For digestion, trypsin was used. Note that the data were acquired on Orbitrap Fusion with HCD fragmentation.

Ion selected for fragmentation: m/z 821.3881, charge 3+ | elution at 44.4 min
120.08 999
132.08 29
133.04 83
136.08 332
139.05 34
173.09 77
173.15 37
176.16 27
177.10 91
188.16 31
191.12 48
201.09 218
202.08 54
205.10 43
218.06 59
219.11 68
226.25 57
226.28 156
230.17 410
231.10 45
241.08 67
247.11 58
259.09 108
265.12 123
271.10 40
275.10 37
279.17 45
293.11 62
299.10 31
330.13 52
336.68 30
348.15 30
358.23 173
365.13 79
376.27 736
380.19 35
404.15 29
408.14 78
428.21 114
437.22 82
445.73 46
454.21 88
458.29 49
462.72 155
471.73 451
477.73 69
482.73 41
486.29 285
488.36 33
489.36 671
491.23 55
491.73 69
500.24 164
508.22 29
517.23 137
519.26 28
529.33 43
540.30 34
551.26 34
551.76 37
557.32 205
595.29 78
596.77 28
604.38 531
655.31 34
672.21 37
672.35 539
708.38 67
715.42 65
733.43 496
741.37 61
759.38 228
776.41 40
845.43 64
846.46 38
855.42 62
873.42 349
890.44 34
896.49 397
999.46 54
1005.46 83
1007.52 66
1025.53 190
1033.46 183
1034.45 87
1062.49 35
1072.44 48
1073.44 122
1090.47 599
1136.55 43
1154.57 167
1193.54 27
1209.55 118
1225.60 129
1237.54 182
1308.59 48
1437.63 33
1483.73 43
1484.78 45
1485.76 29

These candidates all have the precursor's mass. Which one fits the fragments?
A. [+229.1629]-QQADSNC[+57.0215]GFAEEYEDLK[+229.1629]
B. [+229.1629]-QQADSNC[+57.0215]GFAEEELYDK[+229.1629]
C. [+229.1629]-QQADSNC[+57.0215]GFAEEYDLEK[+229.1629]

Option A.

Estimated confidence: 0.99
Ion assignments:
120.08 immonium F
133.04 immonium C(cam)
136.08 immonium Y
173.09 int(AE-CO)
177.10 int(GF-CO)
191.12 int(FA-CO)
201.09 int(AE)
202.08 int(SN)
205.10 int(GF)
218.06 int(C[+57.0215]G)
219.11 int(FA)
230.17 tag ion
231.10 int(EE-CO)
241.08 int(EE-H2O)
259.09 int(EE)
265.12 int(EY-CO)
293.11 int(EY)
330.13 int(AEE)
348.15 int(FAE)
358.23 b1
365.13 int(C[+57.0215]GF)
376.27 y1
408.14 int(YED)
458.29 a2
486.29 b2
489.36 y2
529.33 a3
540.30 b3-NH3
557.32 b3
604.38 y3
672.35 b4
715.42 y4-H2O
733.43 y4
741.37 b5-H2O
759.38 b5
845.43 a6
855.42 b6-H2O
873.42 b6
896.49 y5
1005.46 a7
1007.52 y6-H2O
1025.53 y6
1033.46 b7
1073.44 b8-NH3
1090.47 b8
1136.55 y7-H2O
1154.57 y7
1209.55 a9
1225.60 y8
1237.54 b9
1308.59 b10
1437.63 b11